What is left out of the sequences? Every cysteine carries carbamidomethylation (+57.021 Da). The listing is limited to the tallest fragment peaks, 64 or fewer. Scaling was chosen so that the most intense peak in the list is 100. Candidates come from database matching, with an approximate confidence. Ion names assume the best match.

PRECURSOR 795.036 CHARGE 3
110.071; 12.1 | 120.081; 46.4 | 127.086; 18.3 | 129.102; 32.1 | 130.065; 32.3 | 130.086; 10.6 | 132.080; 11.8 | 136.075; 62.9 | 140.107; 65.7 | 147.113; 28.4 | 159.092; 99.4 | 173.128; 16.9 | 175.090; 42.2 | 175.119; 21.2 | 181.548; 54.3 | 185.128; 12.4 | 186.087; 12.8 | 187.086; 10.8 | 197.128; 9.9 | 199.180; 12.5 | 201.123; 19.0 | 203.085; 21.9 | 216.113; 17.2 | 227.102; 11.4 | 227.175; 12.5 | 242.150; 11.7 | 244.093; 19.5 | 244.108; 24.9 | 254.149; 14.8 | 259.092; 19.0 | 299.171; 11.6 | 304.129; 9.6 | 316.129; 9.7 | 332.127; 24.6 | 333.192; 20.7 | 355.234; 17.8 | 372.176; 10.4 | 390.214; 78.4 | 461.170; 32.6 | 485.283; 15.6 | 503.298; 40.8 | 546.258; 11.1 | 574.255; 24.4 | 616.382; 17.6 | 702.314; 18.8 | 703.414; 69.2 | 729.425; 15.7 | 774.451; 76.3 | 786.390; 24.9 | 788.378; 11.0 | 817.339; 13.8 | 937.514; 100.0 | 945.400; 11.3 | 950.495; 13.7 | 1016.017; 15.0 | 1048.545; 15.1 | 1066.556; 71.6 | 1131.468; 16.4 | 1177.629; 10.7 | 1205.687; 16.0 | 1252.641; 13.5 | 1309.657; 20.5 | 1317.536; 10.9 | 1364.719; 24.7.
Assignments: {"129.102": "y1-H2O", "130.086": "y1-NH3", "136.075": "immonium Y", "147.113": "y1", "159.092": "immonium W", "173.128": "int(SL-CO)", "175.090": "a2", "199.180": "int(LI-CO)", "201.123": "int(SL)", "203.085": "b2", "216.113": "int(GW-CO)", "227.175": "int(LI)", "242.150": "int(LQ)", "244.093": "int(QD)", "244.108": "int(GW)", "259.092": "int(EE)", "304.129": "a3", "316.129": "int(WE)", "332.127": "b3", "333.192": "y2", "372.176": "int(EEL)", "390.214": "y3", "461.170": "b4", "485.283": "y4-H2O", "503.298": "y4", "546.258": "a5", "574.255": "b5", "616.382": "y5", "702.314": "b6", "703.414": "y6", "774.451": "y7", "817.339": "b7", "937.514": "y8", "945.400": "b8", "1048.545": "y9-H2O", "1066.556": "y9", "1131.468": "b10", "1252.641": "y10", "1309.657": "y11", "1317.536": "b11"}
Interpretation: AMEELQDQEGWEYASLIGWK
Probability correct: 99%
Other candidates: none found
Modified residues: none; Chemical formula: C107H155N25O35S; Calculated mass: 2382.0838 Da; Source protein: Myoferlin (MYOF, Q9NZM1); Location: 1041-1060; Taxon: Homo sapiens; Measured neutral mass: 2382.086 Da; Stretches of unproven order: A1-M2

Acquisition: The study covers Escherichia coli and Homo sapiens. Proteins were subjected to digestion with trypsin. Instrument used: Orbitrap Eclipse. Fragmentation used: HCD.